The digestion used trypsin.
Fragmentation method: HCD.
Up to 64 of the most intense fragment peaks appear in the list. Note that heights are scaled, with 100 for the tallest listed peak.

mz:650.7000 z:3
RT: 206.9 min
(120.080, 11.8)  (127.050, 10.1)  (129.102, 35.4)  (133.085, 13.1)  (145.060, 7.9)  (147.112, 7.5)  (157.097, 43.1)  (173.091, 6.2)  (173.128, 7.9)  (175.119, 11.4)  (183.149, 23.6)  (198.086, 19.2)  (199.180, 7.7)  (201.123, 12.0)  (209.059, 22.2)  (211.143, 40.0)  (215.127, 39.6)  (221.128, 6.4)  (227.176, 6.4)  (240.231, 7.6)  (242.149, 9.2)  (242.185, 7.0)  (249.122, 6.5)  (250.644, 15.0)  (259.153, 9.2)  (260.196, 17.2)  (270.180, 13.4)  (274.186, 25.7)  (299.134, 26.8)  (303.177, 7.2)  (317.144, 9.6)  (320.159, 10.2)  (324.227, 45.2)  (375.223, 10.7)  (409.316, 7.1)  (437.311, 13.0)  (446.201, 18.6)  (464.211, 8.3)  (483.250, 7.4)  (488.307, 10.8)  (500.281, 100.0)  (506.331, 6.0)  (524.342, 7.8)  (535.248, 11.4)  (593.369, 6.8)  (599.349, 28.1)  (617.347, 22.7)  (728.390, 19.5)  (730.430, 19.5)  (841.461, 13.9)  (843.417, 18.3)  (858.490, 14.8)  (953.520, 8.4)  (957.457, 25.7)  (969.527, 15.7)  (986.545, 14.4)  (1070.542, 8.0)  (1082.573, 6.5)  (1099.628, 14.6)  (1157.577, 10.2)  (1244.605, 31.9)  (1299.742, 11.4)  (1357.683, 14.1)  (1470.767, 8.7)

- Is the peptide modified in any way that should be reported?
  Modified: yes (carbamylation on the N-terminus).

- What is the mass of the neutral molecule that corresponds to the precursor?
  1949.078 Da, from (m/z − 1.00728) × 3.

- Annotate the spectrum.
  y1+ +R = 175.119; y2+ +V = 274.186; y4+ +PE = 500.281; y4++ = 250.644; y5+ +V = 599.349; y6+ +E = 728.390; y7+ +D = 843.417; y8+ +N = 957.457; y9+ +L = 1070.542; y10+ +S = 1157.577; y11+ +S = 1244.605; y12+ +L = 1357.683; y13+ +L = 1470.767; b1+ +[Carbamyl]-L = 157.097; b2+ +I = 270.180; y4-NH3+ = 483.250; a1+ = 129.102; a2+ = 242.185; internal-LS-CO = 173.128; internal-IP-CO = 183.149; internal-LL-CO = 199.180; internal-LS = 201.123; internal-IP = 211.143; internal-LL = 227.176; internal-IPL = 324.227; internal-IPLL = 437.311; internal-PLLLS = 524.342

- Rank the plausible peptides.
  [Carbamyl]-LIPLLLSSLNDEVPEVR
Reliability: almost certain, 99%

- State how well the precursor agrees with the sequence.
  Using the theoretical m/z of 650.7017, one obtains an error of -2.6 ppm.

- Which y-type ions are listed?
  y1, y2, y4, y5, y6, y7, y8, y9, y10, y11, y12 and y13.

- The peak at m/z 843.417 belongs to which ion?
  Assignment for m/z 843.417: y7+, i.e. the last 7 residues (DEVPEVR), charge 1+.